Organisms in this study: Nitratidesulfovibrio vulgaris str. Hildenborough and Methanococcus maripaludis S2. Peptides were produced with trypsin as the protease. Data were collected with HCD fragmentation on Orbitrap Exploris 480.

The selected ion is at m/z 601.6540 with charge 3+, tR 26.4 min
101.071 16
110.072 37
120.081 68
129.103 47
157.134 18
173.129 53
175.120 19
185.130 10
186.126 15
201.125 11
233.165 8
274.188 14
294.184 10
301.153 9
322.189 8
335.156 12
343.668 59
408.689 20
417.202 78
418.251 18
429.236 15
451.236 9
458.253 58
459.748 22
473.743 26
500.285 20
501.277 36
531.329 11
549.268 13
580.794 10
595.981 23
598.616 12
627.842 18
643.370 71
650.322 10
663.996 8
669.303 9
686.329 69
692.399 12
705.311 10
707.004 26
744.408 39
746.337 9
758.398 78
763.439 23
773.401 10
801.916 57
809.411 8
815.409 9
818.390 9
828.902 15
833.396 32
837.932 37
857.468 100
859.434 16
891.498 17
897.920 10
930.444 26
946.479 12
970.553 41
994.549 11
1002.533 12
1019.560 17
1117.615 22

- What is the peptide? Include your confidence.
  1. KGDTFHFIVDGKPWR: almost certain

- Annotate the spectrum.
  y1 (175.120); y3 (458.253); y5 (643.370); y5²⁺ (322.189); y6 (758.398); y7 (857.468); y7²⁺ (429.236); y8 (970.553); y9 (1117.615); y10²⁺ (627.842); y13²⁺ (809.411); y14²⁺ (837.932); b2 (186.126); b3 (301.153); b5 (549.268); b6 (686.329); b6²⁺ (343.668); b7 (833.396); b7²⁺ (417.202); b8 (946.479); b8²⁺ (473.743); b10²⁺ (580.794); b6-NH3 (669.303); b6-NH3²⁺ (335.156); b7-NH3²⁺ (408.689); precursor-NH3³⁺ (595.981); immonium H (110.072); immonium F (120.081)
Probably co-isolated: AIQQAAEVVFK/2 at m/z 602.34, with b2 (185.130); y2 (294.184); y6 (692.399); y7 (763.439); y8 (891.498); y9 (1019.560)